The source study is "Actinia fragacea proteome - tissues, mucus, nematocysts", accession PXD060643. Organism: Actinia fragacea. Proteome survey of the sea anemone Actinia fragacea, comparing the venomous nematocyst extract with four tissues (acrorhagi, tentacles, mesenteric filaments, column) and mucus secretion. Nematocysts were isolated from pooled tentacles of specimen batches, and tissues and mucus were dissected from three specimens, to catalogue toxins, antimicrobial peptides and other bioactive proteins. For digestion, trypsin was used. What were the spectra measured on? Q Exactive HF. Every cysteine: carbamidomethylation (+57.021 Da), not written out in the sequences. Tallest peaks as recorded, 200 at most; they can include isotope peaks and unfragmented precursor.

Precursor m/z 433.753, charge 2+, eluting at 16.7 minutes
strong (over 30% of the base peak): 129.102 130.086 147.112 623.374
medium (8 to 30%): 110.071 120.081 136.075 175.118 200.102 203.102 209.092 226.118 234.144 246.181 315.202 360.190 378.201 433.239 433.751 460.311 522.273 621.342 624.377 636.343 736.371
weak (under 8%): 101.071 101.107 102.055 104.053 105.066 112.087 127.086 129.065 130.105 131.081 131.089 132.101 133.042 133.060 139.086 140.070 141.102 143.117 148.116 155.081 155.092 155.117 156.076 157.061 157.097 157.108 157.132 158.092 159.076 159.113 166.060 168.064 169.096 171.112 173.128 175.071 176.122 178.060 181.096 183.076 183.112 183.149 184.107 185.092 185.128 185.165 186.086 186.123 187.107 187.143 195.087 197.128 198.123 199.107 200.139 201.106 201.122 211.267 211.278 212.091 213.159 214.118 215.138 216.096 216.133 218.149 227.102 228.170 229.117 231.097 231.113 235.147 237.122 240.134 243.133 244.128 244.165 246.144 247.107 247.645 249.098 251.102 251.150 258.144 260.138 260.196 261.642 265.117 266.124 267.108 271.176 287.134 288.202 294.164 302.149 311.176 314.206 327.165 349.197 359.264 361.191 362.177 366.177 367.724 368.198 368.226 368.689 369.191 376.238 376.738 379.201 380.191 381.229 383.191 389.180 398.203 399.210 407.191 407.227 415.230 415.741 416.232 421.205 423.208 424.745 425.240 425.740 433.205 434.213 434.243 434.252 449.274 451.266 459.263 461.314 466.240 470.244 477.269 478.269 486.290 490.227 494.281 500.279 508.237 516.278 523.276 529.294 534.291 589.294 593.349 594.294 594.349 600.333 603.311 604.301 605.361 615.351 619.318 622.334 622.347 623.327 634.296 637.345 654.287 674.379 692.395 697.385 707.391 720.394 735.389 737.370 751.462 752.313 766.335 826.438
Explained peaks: {"147.112": "y(1)", "246.181": "y(2)", "359.264": "y(3)", "460.311": "y(4)", "623.374": "y(5)", "751.462": "y(6)", "376.238": "y(6) 2+", "244.128": "b(2)", "407.191": "b(3)", "508.237": "b(4)", "720.394": "b(6)", "129.102": "y(1)-H2O", "130.086": "y(1)-NH3", "228.170": "y(2)-H2O", "605.361": "y(5)-H2O", "367.724": "y(6)-NH3 2+", "226.118": "b(2)-H2O", "227.102": "b(2)-NH3", "389.180": "b(3)-H2O", "490.227": "b(4)-H2O", "603.311": "b(5)-H2O", "604.301": "b(5)-NH3", "216.133": "a(2)", "692.395": "a(6)", "424.745": "p-H2O 2+", "425.240": "p-NH3 2+", "433.751": "p 2+", "314.206": "TLV internal", "360.190": "YTL-H2O internal", "378.201": "YTL internal", "477.269": "YTLV internal", "101.107": "imm. K", "136.075": "imm. Y", "130.105": "y(1)-H2O M+1", "131.089": "y(1)-NH3 M+1", "148.116": "y(1) M+1", "361.191": "YTL-H2O internal M+1", "368.226": "y(6)-NH3 2+ M+1", "376.738": "y(6) 2+ M+1", "379.201": "YTL internal M+1", "425.740": "p-NH3 2+ M+1", "434.252": "p 2+ M+1", "461.314": "y(4) M+1", "478.269": "YTLV internal M+1", "624.377": "y(5) M+1"}
Proposed peptide: DKYTLVK
Confidence: high, 99%
Chemical formula: C40H67N9O12
Monoisotopic mass: 865.4909 Da
Bond coverage: 6 of 6
Order taken from the database: none
Looks chimeric with: VAPAVDPAK/2 at m/z 434.25, with b(2) 171.112, y(2) 218.149, y(3) 315.202, y(5) 529.294, y(6) 600.333, y(7) 697.385